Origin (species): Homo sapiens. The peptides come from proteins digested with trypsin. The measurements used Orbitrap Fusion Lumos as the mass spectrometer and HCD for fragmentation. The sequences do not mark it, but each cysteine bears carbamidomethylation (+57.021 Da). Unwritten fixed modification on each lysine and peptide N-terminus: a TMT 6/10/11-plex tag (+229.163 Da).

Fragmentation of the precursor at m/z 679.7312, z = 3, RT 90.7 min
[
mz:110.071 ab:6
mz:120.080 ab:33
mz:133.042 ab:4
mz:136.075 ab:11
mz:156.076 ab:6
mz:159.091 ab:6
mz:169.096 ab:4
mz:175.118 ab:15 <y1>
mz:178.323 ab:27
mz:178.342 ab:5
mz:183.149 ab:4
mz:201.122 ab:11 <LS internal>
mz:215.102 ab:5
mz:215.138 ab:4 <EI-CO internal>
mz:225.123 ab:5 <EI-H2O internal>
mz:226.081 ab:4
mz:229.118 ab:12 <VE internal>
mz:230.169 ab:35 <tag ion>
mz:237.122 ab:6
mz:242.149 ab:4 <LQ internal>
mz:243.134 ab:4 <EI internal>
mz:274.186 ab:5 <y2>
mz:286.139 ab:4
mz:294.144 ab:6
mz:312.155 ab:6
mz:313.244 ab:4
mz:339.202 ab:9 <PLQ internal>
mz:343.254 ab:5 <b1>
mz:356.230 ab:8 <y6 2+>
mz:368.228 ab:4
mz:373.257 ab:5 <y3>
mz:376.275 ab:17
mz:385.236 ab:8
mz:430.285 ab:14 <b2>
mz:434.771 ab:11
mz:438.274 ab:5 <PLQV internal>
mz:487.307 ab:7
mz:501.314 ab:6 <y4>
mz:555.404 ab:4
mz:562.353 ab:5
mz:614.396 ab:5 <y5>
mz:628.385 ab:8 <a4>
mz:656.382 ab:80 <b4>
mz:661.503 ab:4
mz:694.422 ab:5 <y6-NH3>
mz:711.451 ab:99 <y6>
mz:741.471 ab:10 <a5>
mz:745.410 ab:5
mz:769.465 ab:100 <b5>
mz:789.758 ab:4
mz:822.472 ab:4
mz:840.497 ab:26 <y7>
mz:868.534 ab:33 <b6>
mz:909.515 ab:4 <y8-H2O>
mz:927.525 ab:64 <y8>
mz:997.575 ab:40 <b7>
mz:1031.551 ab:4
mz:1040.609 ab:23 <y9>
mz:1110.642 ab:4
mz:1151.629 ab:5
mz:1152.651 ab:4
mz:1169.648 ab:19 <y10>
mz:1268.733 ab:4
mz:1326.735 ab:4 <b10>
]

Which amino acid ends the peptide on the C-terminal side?
Arginine, i.e. R.

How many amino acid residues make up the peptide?
It contains 16 residues.

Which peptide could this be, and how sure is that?
LSPEIVELSEPLQVVR (prob. 99%)

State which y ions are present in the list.
y1, y2, y3, y4, y5, y6, y7, y8, y9 and y10.

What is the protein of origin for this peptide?
Transmembrane prolyl 4-hydroxylase (P4HTM, Q9NXG6), residues 303 to 318.

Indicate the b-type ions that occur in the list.
b1, b2, b4, b5, b6, b7 and b10.